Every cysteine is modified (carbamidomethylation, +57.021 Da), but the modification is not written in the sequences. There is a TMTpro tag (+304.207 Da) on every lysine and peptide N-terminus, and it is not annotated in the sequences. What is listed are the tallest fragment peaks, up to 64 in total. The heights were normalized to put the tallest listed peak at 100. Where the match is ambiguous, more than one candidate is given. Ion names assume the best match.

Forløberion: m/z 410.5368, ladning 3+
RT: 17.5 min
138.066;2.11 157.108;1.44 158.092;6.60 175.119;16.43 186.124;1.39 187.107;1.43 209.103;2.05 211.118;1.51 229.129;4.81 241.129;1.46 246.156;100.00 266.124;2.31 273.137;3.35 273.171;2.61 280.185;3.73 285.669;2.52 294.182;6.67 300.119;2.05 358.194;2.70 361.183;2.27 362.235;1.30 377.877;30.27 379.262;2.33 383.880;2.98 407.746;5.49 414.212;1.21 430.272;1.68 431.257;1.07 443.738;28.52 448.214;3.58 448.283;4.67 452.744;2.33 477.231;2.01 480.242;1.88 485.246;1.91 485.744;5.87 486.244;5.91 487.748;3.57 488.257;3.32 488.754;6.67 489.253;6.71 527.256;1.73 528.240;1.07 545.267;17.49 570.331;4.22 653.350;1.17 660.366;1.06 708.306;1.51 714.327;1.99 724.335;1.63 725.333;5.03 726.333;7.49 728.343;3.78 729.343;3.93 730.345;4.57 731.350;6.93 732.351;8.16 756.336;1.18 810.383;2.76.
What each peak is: 175.12 (y1) | 246.16 (y2) | 361.18 (y3) | 448.21 (y4) | 545.27 (y5) | 273.14 (y5++) | 362.24 (b1) | 528.24 (b7++) | 157.11 (y1-H2O) | 158.09 (y1-NH3) | 229.13 (y2-NH3) | 527.26 (y5-H2O) | 431.26 (b2-H3PO4) | 294.18 (b3-H3PO4++) | 443.74 (b6-H3PO4++) | 377.88 (parent-H3PO4+++) | 300.12 (PSD internal)
Suggested sequence: GS[Phospho]RPSDAR - near certain
Modified residues: phosphorylation on S2; Chemical formula: C40[13C]7H82N15[15N]2O19P; Intensity explained: 62%; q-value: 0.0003; Species: Homo sapiens; Neutral mass: 1228.589 Da; Residues the ladder does not order: S2-R3

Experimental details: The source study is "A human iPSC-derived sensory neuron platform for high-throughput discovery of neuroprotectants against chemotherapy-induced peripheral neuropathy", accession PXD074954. Organism of origin: Homo sapiens. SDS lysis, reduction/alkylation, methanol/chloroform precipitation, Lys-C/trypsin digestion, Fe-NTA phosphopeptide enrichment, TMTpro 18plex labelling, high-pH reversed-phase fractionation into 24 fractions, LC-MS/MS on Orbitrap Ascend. The sample: run type: fraction series; extract: Fe-NTA phosphopeptide enrichment; fraction: 7. Enzyme used for proteolysis: trypsin. Acquired on Orbitrap Ascend with HCD.